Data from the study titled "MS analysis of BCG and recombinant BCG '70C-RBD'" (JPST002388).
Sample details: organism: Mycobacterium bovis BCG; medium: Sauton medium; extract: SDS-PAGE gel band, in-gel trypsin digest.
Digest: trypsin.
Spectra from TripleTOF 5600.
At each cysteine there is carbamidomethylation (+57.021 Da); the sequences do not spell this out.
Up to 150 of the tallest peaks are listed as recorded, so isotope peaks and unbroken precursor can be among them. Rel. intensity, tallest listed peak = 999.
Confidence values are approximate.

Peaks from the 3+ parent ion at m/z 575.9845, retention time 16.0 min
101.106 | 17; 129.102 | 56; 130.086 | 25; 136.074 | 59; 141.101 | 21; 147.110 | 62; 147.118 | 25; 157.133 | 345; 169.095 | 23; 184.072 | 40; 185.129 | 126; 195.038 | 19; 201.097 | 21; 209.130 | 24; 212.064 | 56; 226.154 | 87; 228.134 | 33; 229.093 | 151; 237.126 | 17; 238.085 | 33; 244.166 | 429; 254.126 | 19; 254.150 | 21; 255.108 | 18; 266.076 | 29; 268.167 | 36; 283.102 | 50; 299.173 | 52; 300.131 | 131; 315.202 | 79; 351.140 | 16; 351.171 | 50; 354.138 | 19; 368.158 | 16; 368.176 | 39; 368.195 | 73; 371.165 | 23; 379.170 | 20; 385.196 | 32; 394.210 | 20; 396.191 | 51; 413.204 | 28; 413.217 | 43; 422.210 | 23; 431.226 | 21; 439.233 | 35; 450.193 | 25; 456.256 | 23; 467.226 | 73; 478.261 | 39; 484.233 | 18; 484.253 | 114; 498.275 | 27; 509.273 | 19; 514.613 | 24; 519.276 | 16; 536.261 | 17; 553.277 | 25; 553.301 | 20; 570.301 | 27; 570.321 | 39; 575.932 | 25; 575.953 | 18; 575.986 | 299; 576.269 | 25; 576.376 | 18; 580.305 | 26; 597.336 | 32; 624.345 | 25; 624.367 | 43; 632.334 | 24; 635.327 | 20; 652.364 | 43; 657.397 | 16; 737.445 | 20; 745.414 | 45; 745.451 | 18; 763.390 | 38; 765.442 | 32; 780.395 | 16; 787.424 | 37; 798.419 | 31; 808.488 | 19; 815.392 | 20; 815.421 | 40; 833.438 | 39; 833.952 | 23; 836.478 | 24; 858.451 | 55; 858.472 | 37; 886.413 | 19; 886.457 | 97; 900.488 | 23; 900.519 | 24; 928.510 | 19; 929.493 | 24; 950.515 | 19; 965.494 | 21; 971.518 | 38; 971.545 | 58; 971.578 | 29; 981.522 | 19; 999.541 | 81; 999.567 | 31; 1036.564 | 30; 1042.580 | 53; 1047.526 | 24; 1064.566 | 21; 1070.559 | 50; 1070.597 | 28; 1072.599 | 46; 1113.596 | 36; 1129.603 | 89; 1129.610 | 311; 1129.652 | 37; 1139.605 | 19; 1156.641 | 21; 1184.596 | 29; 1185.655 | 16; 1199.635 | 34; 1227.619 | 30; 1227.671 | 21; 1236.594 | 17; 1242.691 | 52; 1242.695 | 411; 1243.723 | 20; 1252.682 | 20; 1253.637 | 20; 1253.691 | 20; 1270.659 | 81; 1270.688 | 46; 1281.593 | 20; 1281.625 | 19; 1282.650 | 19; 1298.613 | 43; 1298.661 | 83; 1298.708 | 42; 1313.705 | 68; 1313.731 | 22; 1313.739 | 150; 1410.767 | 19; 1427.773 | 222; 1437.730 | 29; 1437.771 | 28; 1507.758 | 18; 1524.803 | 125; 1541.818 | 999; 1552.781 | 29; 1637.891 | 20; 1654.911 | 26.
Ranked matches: {"AINNALGGNRPAVYAPK": 0.99}
Modified residues: none | Share of listed intensity explained: 58% | Neutral mass: 1724.932 Da | Order not fixed by the main ion series: G8-R10, P11-V13
Marked peaks: immonium K 101.106 | y1-H2O 129.102 | y1-NH3 130.086 | immonium Y 136.074 | y1 147.110 | a2 157.133 | b2 185.129 | internal NN-CO 201.097 | y2-H2O 226.154 | internal IN 228.134 | internal NN 229.093 | y2 244.166 | internal PAV 268.167 | b3 299.173 | internal NNA 300.131 | y3 315.202 | internal GGNR 385.196 | b4-NH3 396.191 | b4 413.217 | internal PAVY 431.226 | a5 456.256 | b5-NH3 467.226 | y4 478.261 | b5 484.253 | y15+++ 514.613 | p-NH3+++ 570.301 | p+++ 575.986 | b6-NH3 580.305 | b6 597.336 | y7 745.414 | b10 981.522 | y10 1072.599 | y11 1129.610 | y12 1242.695 | y13 1313.731 | y14-NH3 1410.767 | y14 1427.773 | y15-NH3 1524.803 | y15 1541.818 | y16-NH3 1637.891 | y16 1654.911